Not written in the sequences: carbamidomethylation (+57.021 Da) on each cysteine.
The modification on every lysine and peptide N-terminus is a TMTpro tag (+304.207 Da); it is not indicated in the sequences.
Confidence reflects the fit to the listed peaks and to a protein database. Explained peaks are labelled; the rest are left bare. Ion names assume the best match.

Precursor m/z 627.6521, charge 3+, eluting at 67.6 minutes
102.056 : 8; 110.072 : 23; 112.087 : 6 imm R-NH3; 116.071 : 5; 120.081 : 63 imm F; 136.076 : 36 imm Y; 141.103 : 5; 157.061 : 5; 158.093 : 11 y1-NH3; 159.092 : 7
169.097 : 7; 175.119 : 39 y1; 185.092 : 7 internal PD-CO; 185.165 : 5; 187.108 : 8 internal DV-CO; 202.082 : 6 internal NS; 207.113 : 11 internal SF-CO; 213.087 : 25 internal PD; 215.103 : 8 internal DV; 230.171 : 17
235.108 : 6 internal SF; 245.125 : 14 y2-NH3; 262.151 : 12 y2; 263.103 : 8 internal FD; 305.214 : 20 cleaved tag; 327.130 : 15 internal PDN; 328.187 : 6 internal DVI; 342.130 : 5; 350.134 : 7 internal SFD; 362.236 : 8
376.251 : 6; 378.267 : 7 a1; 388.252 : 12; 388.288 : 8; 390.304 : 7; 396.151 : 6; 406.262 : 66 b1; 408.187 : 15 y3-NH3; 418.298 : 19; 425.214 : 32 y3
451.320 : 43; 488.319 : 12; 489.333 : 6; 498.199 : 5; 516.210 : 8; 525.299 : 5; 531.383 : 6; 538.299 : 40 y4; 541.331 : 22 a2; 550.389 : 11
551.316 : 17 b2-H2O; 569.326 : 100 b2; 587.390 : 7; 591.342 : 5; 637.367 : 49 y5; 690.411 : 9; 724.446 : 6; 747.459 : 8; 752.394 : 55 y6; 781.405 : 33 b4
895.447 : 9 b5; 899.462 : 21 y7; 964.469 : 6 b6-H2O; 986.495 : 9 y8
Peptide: TYPDNSFDVIYSR
Chance of being right: 99%
Calculated mass: 1879.9277 Da; Error: +3.6 ppm; Intensity explained: 74%; Measured neutral mass: 1879.934 Da; Order not shown by the fragments: P3-D4

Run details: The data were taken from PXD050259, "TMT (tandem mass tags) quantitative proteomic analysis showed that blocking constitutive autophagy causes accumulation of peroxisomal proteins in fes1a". Organism of origin: Arabidopsis thaliana. Experimental condition: material: seedlings; medium: MS solid medium. Peptides were generated by digestion with trypsin. Mass spectrometer: Q Exactive HF. Fragmentation method: HCD.